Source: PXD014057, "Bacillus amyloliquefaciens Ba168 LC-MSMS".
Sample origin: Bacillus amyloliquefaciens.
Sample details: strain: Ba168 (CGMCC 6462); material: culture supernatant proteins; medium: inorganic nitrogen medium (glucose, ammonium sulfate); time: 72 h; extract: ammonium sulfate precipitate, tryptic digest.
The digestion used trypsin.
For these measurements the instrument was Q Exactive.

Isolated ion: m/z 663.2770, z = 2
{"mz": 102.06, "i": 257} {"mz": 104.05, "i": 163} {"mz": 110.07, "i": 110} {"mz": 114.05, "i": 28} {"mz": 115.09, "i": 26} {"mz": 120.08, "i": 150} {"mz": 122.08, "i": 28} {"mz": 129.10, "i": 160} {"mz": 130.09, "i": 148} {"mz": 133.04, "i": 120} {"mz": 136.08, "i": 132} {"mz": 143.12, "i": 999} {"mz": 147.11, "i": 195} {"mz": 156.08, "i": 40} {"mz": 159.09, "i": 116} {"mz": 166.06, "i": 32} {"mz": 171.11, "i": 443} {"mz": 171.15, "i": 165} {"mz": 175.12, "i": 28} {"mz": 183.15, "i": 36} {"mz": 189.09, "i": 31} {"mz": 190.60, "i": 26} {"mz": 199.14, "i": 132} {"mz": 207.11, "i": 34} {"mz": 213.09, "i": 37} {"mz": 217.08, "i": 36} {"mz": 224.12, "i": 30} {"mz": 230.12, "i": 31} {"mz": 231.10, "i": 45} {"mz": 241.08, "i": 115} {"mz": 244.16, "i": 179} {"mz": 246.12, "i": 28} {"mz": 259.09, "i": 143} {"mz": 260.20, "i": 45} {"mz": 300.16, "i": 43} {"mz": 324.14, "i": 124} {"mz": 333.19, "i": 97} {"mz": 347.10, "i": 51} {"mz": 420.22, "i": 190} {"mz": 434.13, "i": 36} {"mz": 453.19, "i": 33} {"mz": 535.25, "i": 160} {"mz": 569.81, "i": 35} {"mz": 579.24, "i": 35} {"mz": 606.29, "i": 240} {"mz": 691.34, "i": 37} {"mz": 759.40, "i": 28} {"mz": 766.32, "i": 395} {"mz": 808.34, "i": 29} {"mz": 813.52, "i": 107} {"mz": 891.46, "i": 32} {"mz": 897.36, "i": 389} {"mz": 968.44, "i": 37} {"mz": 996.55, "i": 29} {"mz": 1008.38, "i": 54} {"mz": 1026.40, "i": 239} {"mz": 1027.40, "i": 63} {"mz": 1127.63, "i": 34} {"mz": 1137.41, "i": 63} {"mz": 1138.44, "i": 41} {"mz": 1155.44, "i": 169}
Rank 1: GLEEMC[Carbamidomethyl]ADSWK, 99%
PTMs: carbamidomethylation on C6
Error: -2.5 ppm
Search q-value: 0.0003
Neutral mass: 1324.539 Da
Order not fixed by the main ion series: G1-L2
Assigned peaks: 102.06: E immonium, 104.05: M immonium, 129.10: y1-18, 130.09: y1-17, 133.04: C(cam) immonium, 143.12: a2, 147.11: y1, 159.09: W immonium, 171.11: b2, 231.10: internal-EE-28, 241.08: internal-EE-18, 259.09: internal-EE, 300.16: b3, 333.19: y2, 347.10: internal-C[Carbamidomethyl]AD, 420.22: y3, 535.25: y4, 606.29: y5, 766.32: y6, 897.36: y7, 1026.40: y8, 1155.44: y9